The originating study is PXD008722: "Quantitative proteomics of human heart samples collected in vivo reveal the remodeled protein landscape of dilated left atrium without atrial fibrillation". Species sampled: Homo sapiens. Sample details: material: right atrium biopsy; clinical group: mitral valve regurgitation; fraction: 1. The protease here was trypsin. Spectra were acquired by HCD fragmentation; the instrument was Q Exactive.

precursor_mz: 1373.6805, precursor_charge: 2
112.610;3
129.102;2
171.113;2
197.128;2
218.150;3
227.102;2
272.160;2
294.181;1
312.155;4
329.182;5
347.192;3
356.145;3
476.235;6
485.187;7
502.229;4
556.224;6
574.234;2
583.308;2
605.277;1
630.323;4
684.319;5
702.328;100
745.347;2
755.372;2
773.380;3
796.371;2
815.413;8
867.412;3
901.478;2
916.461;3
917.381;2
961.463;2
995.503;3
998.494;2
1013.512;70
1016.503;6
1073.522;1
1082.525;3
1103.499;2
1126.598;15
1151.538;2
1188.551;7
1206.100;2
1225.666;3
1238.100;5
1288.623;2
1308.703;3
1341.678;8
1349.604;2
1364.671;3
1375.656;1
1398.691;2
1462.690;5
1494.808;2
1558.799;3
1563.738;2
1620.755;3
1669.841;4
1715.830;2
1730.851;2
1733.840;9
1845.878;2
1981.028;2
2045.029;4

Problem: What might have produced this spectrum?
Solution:
* VATPVDW[+3.9949]KDGDSVM[+15.9949]VLPTIPEEEAK: highly likely

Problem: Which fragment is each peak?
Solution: 129.102 is y1-18, 171.113 is b2, 197.128 is internal-PV, 218.150 is y2, 227.102 is internal-PE, 272.160 is b3, 312.155 is internal-PVD, 329.182 is y3-18, 347.192 is y3, 356.145 is internal-PEE, 476.235 is y4, 485.187 is internal-PEEE, 502.229 is internal-PVDW[+3.9949], 556.224 is internal-PEEEA, 583.308 is b6, 605.277 is y5, 630.323 is internal-PVDW[+3.9949]K, 684.319 is y6-18, 702.328 is y6, 745.347 is internal-PVDW[+3.9949]KD, 755.372 is b7-18, 773.380 is b7, 815.413 is y7, 901.478 is b8, 916.461 is y8, 995.503 is y9-18, 998.494 is b9-18, 1013.512 is y9, 1016.503 is b9, 1073.522 is b10, 1082.525 is y19(2+), 1126.598 is y10, 1188.551 is b11, 1206.100 is y22-64(2+), 1225.666 is y11, 1238.100 is y22(2+), 1288.623 is y23(2+), 1308.703 is y12-64, 1341.678 is precursor-64(2+), 1364.671 is precursor-18(2+), 1494.808 is y14-64, 1558.799 is y14, 1620.755 is b15, 1669.841 is b16-64, 1715.830 is b16-18, 1730.851 is y16, 1733.840 is b16, 1845.878 is y17, 1981.028 is b19-64, 2045.029 is b19

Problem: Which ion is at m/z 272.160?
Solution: m/z 272.160, ion b3, the first 3 residues (VAT), charge 1+.

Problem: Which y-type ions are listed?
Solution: y2, y3, y4, y5, y6, y7, y8, y9, y10, y11, y14, y16, y17, y19, y22 and y23.

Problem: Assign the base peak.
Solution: The peak at m/z 702.328 comes from y6, that is, the last 6 residues (PEEEAK), charge 1+.

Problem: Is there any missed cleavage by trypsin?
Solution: The peptide has 1, after K8.